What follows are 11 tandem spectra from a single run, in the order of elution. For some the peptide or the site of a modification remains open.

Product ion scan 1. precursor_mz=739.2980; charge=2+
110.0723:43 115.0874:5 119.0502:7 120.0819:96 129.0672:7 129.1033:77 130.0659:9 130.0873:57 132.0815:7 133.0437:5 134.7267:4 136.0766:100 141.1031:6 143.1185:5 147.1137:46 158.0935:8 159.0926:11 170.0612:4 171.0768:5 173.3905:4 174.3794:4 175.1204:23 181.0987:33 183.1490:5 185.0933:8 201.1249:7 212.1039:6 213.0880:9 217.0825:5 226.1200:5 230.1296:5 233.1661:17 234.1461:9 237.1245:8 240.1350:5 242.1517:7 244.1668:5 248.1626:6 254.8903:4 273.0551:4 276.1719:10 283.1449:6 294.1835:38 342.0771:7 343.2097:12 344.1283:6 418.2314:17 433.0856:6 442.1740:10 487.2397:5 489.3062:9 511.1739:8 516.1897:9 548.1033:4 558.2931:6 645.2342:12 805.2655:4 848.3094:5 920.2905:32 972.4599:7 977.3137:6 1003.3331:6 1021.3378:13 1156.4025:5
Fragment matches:
- 147.1137: y1
- 294.1835: y2
- 558.2931: y4
- 516.1897: b4
- 645.2342: b5
- 805.2655: b6
- 920.2905: b7
- 1021.3378: b8
- 511.1739: b8++
- 129.1033: y1-H2O
- 130.0873: y1-NH3
- 276.1719: y2-H2O
- 1003.3331: b8-H2O
- 217.0825: DT internal
- 120.0819: F immonium
- 133.0437: C(cam) immonium
- 136.0766: Y immonium
Best hit: C[+39.9949]TRDEC[+57.0215]DTYFK - likely, 70%
Precursor neutral mass: 1476.581 Da

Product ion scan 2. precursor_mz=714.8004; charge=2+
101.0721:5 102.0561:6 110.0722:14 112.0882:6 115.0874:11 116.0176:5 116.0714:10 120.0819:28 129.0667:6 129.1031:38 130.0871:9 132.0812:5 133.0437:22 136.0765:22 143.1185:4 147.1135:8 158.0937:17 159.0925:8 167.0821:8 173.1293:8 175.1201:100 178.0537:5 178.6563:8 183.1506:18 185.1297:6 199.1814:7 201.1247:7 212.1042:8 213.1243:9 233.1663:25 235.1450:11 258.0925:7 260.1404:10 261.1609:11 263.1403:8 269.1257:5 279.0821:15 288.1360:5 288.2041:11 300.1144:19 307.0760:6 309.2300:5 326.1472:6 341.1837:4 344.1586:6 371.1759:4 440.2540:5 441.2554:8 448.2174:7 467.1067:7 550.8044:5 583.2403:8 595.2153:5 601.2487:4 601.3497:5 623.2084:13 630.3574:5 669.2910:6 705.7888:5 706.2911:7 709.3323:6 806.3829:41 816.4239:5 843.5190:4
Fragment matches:
- 175.1201: y1
- 448.2174: y4
- 709.3323: y6
- 806.3829: y7
- 307.0760: b2
- 467.1067: b3
- 623.2084: b4
- 158.0937: y1-NH3
- 344.1586: y3-NH3
- 116.0176: a1
- 279.0821: a2
- 595.2153: a4
- 705.7888: precursor-H2O++
- 102.0561: E immonium
- 112.0882: R-NH3 immonium
- 120.0819: F immonium
- 133.0437: C(cam) immonium
- 136.0765: Y immonium
- 706.2911: precursor-H2O++ M+1
Best hit: C[+39.9949]YC[+57.0215]RPNFSGER - likely, 75%
Precursor neutral mass: 1427.586 Da

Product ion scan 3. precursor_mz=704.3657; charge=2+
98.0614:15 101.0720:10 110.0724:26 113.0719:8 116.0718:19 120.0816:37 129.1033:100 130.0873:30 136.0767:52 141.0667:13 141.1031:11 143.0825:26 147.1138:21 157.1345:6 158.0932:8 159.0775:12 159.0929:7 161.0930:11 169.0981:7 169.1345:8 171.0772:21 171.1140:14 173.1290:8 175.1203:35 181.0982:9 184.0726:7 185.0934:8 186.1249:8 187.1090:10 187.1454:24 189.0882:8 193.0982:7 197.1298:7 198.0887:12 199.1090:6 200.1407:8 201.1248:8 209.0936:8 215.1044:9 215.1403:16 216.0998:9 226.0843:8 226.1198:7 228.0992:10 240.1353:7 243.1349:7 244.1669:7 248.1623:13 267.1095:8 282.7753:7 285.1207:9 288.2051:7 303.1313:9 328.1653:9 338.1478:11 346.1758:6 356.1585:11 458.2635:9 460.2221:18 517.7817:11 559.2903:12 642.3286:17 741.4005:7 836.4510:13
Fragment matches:
- 147.1138: y1
- 248.1623: y2
- 836.4510: y7
- 517.7817: y9++
- 189.0882: b2
- 303.1313: b4
- 129.1033: y1-H2O
- 130.0873: y1-NH3
- 458.2635: y4-H2O
- 171.0772: b2-H2O
- 228.0992: b3-H2O
- 285.1207: b4-H2O
- 356.1585: b5-H2O
- 161.0930: a2
- 198.0887: TGG-H2O internal
- 216.0998: TGG internal
- 226.1198: GAP internal
- 328.1653: PTF-H2O internal
- 346.1758: PTF internal
- 460.2221: PTFN internal
- 559.2903: PTFNV internal
- 120.0816: F immonium
Best hit: STGGAPTFNVT[+27.9949]VTK - long shot, 35%
Precursor neutral mass: 1406.717 Da

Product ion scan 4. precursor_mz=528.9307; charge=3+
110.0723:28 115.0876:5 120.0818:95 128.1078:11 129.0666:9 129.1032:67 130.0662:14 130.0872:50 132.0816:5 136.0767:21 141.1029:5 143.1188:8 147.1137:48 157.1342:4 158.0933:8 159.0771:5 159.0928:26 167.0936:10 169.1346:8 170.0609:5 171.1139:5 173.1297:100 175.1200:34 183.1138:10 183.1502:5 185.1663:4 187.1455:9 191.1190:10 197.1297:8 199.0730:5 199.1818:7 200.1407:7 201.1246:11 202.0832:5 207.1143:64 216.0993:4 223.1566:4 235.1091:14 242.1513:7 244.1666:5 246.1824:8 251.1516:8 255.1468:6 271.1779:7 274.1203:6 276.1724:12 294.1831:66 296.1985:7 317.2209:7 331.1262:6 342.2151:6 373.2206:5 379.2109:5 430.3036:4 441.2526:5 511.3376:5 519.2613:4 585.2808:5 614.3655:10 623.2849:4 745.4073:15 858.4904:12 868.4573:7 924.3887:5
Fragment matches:
- 147.1137: y1
- 246.1824: y2
- 317.2209: y3
- 430.3036: y4
- 868.4573: y7
- 585.2808: y9++
- 201.1246: b2
- 129.1032: y1-H2O
- 130.0872: y1-NH3
- 519.2613: y8-NH3++
- 183.1138: b2-H2O
- 173.1297: a2
- 331.1262: TND internal
- 379.2109: H[+57.0215]LA internal
- 110.0723: H immonium
- 159.0928: W immonium
Best hit: SLTNDWEDH[+57.0215]LAVK - toss-up, 50%; or SLTNDWE[+57.0215]DHLAVK - long shot, 10%; or SLTNDWED[+57.0215]HLAVK - long shot, 10%
Precursor neutral mass: 1583.770 Da

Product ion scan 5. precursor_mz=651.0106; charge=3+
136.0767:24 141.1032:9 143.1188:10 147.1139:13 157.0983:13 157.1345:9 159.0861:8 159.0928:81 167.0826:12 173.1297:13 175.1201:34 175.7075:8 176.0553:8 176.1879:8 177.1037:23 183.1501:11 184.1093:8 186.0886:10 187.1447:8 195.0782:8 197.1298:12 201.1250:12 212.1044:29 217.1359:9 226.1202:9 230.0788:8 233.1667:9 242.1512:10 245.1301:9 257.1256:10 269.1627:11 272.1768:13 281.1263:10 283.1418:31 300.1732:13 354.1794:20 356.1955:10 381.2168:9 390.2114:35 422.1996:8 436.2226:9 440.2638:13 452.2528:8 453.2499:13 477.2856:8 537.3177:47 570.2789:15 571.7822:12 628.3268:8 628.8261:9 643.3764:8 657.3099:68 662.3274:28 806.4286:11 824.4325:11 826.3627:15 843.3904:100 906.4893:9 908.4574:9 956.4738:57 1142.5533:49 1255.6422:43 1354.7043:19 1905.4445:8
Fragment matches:
- 175.1201: y1
- 570.2789: y4
- 657.3099: y5
- 843.3904: y6
- 422.1996: y6++
- 956.4738: y7
- 1142.5533: y8
- 571.7822: y8++
- 1255.6422: y9
- 628.3268: y9++
- 1354.7043: y10
- 157.0983: b2
- 826.3627: y6-NH3
- 226.1202: b3-H2O
- 184.1093: PN-CO internal
- 186.0886: NA internal
- 212.1044: PN internal
- 242.1512: AAV internal
- 257.1256: NAA internal
- 272.1768: LW-CO internal
- 283.1418: PNA internal
- 300.1732: LW internal
- 354.1794: PNAA internal
- 356.1955: NAAV internal
- 453.2499: PNAAV internal
- 159.0928: W immonium
- 628.8261: y9++ M+1
Best hit: VGSPNAAVLWLWSSH[+57.0215]NR - likely, 70%
Precursor neutral mass: 1950.010 Da

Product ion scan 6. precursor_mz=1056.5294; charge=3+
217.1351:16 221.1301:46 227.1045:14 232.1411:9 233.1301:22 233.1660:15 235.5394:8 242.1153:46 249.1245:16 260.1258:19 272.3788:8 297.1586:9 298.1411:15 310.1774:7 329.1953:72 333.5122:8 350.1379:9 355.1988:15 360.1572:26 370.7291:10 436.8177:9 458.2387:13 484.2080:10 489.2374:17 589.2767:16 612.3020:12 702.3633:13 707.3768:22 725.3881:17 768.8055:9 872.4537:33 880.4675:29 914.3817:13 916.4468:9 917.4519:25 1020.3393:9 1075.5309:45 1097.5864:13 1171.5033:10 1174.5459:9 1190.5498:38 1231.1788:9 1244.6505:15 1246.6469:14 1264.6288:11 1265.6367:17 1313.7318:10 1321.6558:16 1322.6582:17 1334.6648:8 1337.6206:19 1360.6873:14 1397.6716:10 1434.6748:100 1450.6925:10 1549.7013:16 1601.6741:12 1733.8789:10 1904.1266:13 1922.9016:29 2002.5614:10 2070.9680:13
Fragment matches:
- 232.1411: y2
- 329.1953: y3
- 458.2387: y4
- 589.2767: y5
- 702.3633: y6
- 917.4519: y8
- 1075.5309: y10
- 1190.5498: y11
- 1337.6206: y12
- 1434.6748: y13
- 1549.7013: y14
- 1922.9016: y17
- 1397.6716: y25++
- 260.1258: b3
- 1097.5864: b11
- 1244.6505: b12
- 242.1153: b3-H2O
- 355.1988: b4-H2O
- 227.1045: PE internal
- 298.1411: PEA internal
- 350.1379: FDS internal
- 360.1572: DPF internal
- 484.2080: PEAGE internal
- 489.2374: PYLD internal
- 612.3020: PEAGEK internal
Best hit: TASLPEAGEKLFPYLDPFDSASQLMEPGR with an M+1 precursor - near certain, 99%
Modifications: none
Source protein: Iduronate 2-sulfatase (IDS, P22304)
Location: 367-395
Precursor neutral mass: 3166.566 Da (M+1 peak)

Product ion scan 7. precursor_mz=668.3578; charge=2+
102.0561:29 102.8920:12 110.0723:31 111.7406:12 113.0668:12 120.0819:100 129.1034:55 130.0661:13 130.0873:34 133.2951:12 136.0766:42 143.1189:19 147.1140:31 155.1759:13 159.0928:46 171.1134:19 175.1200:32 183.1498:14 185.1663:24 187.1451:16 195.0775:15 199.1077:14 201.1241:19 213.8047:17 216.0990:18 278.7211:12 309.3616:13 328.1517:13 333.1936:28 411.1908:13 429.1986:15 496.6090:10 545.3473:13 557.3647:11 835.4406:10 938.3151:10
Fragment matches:
- 147.1140: y1
- 333.1936: y2
- 545.3473: y4
- 199.1077: b2
- 328.1517: b3
- 429.1986: b4
- 129.1034: y1-H2O
- 130.0873: y1-NH3
- 411.1908: b4-H2O
- 171.1134: a2
- 216.0990: SQ internal
- 102.0561: E immonium
- 120.0819: F immonium
- 159.0928: W immonium
Best hit: [+27.9949]-GLETFSQLVWK - very likely, 90%
Modifications: formylation on the N-terminus
Source protein: Beta-hexosaminidase subunit alpha (HEXA, P06865)
Location: 138-148
Precursor neutral mass: 1334.701 Da

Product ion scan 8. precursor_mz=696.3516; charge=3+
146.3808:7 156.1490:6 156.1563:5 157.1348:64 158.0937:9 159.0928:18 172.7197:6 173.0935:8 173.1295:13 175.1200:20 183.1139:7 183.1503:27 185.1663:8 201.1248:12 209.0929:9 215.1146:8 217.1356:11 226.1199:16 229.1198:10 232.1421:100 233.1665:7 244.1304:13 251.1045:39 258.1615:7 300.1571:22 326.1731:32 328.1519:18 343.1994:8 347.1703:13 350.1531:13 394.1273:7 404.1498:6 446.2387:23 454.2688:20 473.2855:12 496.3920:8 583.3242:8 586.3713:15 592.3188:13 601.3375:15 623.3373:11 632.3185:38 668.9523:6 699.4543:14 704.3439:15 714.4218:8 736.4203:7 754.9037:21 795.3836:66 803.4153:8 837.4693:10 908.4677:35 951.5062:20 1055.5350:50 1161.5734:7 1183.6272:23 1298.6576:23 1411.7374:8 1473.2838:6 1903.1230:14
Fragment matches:
- 175.1200: y1
- 232.1421: y2
- 347.1703: y3
- 446.2387: y4
- 632.3185: y5
- 795.3836: y6
- 908.4677: y7
- 1055.5350: y8
- 1183.6272: y9
- 592.3188: y9++
- 1298.6576: y10
- 1411.7374: y11
- 754.9037: y12++
- 300.1571: b3
- 158.0937: y1-NH3
- 215.1146: y2-NH3
- 803.4153: y13-H2O++
- 157.1348: a2
- 201.1248: ID-CO internal
- 229.1198: ID internal
- 244.1304: DK internal
- 326.1731: DPL internal
- 350.1531: YW internal
- 394.1273: DYD internal
- 454.2688: PLDK internal
- 601.3375: PLDKF internal
- 714.4218: PLDKFI internal
- 159.0928: W immonium
Best hit: AIDYDPLDKFIYWVDGR with an M+1 precursor - near certain, 99%
Modifications: none
Source protein: Low-density lipoprotein receptor-related protein 5 (LRP5, O75197)
Location: 981-997
Precursor neutral mass: 2086.033 Da (M+1 peak)

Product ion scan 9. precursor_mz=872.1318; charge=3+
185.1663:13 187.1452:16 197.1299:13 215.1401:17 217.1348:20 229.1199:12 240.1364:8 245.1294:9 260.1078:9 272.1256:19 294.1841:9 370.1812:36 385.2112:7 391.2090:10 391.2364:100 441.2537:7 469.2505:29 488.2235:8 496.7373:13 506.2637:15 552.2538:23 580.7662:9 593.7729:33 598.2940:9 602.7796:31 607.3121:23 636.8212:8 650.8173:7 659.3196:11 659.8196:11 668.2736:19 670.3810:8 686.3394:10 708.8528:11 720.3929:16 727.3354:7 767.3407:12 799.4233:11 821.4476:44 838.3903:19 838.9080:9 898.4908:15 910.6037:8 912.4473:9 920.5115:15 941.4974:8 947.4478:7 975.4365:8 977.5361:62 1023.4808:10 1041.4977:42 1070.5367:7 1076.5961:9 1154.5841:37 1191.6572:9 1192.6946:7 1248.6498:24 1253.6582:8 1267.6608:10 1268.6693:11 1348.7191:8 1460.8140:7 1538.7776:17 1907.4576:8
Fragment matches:
- 294.1841: y2
- 391.2364: y3
- 506.2637: y4
- 607.3121: y5
- 720.3929: y6
- 821.4476: y7
- 920.5115: y8
- 977.5361: y9
- 1076.5961: y10
- 1248.6498: y12
- 1460.8140: y14
- 370.1812: b3
- 469.2505: b4
- 598.2940: b5
- 727.3354: b6
- 912.4473: b8
- 1041.4977: b9
- 1154.5841: b10
- 1267.6608: b11
- 1538.7776: b14
- 1023.4808: b9-H2O
- 1348.7191: b12-H2O
- 441.2537: a4
- 187.1452: TI-CO internal
- 197.1299: TI-H2O internal
- 215.1401: TI internal
- 217.1348: PF-CO internal
- 229.1199: VE internal
- 245.1294: PF internal
- 272.1256: VGD internal
- 385.2112: LVGD internal
- 1268.6693: b11 M+1
Best hit: C[+39.9949]IIVEEGKEILVGDVGVTITDPFK - likely, 70%
Precursor neutral mass: 2613.374 Da

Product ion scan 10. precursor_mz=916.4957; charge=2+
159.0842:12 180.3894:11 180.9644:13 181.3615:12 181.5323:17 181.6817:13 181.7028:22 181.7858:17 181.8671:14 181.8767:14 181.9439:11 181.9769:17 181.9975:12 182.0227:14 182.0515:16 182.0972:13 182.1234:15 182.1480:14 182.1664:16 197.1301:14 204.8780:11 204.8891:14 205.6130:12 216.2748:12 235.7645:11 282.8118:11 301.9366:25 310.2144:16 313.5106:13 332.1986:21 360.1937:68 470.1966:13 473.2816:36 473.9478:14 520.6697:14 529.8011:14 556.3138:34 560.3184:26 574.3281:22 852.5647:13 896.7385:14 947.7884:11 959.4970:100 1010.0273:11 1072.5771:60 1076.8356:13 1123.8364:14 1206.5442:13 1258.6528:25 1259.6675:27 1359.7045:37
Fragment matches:
- 560.3184: y5
- 959.4970: y9
- 1072.5771: y10
- 1258.6528: y11
- 360.1937: b3
- 473.2816: b4
- 574.3281: b5
- 1359.7045: b12
- 556.3138: b5-H2O
- 332.1986: a3
Best hit: [+27.9949]-FALITWIGENVSGLQR - long shot, 35%
Precursor neutral mass: 1830.977 Da

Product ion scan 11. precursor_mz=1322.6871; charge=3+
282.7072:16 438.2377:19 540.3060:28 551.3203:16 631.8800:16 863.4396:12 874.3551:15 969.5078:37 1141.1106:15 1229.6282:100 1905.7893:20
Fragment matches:
- 438.2377: y4
- 551.3203: y5
- 969.5078: y9
- 1229.6282: y11
- 540.3060: PTILD internal
Best hit: WGQVSEAYVSLLDLTPTILDWFSIPYPSYAIFGSK with an M+2 precursor - toss-up, 60%
Precursor neutral mass: 3965.039 Da (M+2 peak)

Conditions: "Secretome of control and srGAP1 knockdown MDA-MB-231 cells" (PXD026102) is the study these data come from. Sample source (organism): Homo sapiens. Sample details: strain: MDA-MB-231; material: conditioned medium (secretome); health: breast cancer; time: 48 h conditioning. The peptides result from digestion with trypsin. The instrument was Q Exactive HF.